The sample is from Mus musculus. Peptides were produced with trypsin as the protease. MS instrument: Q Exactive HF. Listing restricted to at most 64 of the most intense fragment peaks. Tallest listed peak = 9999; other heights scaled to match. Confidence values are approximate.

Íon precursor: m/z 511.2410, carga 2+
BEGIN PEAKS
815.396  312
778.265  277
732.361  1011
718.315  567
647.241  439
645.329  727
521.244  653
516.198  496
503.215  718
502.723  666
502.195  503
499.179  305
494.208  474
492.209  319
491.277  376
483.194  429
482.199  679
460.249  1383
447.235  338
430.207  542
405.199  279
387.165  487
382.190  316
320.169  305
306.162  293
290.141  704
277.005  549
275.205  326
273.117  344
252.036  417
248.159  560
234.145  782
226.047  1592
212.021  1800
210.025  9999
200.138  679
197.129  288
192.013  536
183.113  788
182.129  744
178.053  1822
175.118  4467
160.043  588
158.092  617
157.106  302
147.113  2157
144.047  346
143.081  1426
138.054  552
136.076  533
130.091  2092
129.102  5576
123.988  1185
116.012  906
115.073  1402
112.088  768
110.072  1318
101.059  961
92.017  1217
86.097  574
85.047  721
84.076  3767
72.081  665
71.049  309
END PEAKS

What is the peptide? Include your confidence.
#1 AAM[Oxidation]SGQGIDR	99%

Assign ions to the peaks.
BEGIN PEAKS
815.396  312 [y8-CH4SO]
778.265  277 [none]
732.361  1011 [y7]
718.315  567 [none]
647.241  439 [none]
645.329  727 [y6]
521.244  653 [none]
516.198  496 [none]
503.215  718 [none]
502.723  666 [precursor-NH3^2]
502.195  503 [none]
499.179  305 [none]
494.208  474 [none]
492.209  319 [none]
491.277  376 [none]
483.194  429 [none]
482.199  679 [none]
460.249  1383 [y4]
447.235  338 [none]
430.207  542 [none]
405.199  279 [none]
387.165  487 [none]
382.190  316 [none]
320.169  305 [none]
306.162  293 [none]
290.141  704 [y2]
277.005  549 [none]
275.205  326 [none]
273.117  344 [y2-NH3]
252.036  417 [none]
248.159  560 [none]
234.145  782 [none]
226.047  1592 [none]
212.021  1800 [none]
210.025  9999 [none]
200.138  679 [none]
197.129  288 [none]
192.013  536 [none]
183.113  788 [none]
182.129  744 [none]
178.053  1822 [none]
175.118  4467 [y1]
160.043  588 [none]
158.092  617 [y1-NH3]
157.106  302 [y1-H2O]
147.113  2157 [none]
144.047  346 [none]
143.081  1426 [b2]
138.054  552 [none]
136.076  533 [none]
130.091  2092 [none]
129.102  5576 [none]
123.988  1185 [none]
116.012  906 [none]
115.073  1402 [none]
112.088  768 [R-NH3 immonium]
110.072  1318 [none]
101.059  961 [none]
92.017  1217 [none]
86.097  574 [L/I immonium]
85.047  721 [none]
84.076  3767 [none]
72.081  665 [none]
71.049  309 [none]
END PEAKS

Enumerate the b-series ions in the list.
b2.